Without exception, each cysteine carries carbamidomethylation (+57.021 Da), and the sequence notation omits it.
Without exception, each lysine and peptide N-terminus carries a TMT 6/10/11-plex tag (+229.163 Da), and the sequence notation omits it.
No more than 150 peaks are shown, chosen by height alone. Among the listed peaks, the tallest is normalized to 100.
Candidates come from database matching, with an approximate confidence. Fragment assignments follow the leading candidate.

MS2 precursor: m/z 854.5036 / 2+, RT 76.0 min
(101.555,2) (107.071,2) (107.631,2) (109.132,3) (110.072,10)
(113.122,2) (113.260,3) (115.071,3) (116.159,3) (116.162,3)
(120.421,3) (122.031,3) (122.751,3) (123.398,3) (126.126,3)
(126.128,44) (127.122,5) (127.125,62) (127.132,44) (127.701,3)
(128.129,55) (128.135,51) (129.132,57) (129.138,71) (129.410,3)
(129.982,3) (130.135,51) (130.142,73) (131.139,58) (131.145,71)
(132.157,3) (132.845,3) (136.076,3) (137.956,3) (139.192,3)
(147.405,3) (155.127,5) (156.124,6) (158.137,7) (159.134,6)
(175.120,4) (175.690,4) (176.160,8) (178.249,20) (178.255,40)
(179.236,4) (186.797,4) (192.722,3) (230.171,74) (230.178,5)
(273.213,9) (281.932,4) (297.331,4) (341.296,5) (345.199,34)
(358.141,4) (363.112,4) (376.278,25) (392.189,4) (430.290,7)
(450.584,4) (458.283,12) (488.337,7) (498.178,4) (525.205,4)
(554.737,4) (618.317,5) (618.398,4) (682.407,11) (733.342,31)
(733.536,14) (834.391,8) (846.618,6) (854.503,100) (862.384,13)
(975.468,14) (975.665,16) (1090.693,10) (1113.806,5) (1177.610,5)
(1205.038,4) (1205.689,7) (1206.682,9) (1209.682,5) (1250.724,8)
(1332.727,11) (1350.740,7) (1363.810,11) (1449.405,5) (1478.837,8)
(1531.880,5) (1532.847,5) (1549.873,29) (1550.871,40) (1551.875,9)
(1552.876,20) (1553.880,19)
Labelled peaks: [(376.278, "y1"), (733.536, "y2"), (846.618, "y3"), (975.665, "y4"), (488.337, "y4(2+)"), (1090.693, "y5"), (1250.724, "y6"), (1363.810, "y7"), (682.407, "y7(2+)"), (345.199, "b1"), (458.283, "b2"), (618.317, "b3"), (733.342, "b4"), (862.384, "b5"), (975.468, "b6"), (1332.727, "b7"), (430.290, "a2"), (834.391, "a5"), (854.503, "parent(2+)"), (230.171, "intact tag"), (126.126, "reporter"), (126.128, "reporter"), (127.122, "reporter"), (127.125, "reporter"), (127.132, "reporter"), (128.129, "reporter"), (128.135, "reporter"), (129.132, "reporter"), (129.138, "reporter"), (130.135, "reporter"), (130.142, "reporter"), (131.139, "reporter"), (131.145, "reporter")]
Putative peptide: DLCDELKK - high
Elemental formula: C66[13C]12H133N14[15N]3O22S
Calculated mass: 1706.9845 Da
Precursor error: +4.7 ppm
Share of listed intensity explained: 71%
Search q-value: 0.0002
From protein: Septum site-determining protein MinD (Dhaf_4346, B8FUT1)
Species: Desulfitobacterium hafniense
Observed mass: 1706.993 Da
Order taken from the database: none

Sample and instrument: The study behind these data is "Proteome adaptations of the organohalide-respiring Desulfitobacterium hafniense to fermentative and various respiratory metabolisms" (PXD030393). Sample: Desulfitobacterium hafniense DCB-2. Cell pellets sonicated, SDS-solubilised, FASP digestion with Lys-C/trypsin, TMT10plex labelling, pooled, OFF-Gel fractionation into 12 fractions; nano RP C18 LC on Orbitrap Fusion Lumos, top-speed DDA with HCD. Experimental condition: strain: DCB-2; material: cells; extract: OFF-Gel peptide fraction; fraction: 02. Digestion protease: trypsin. Run on Orbitrap Fusion Lumos, fragmented with HCD.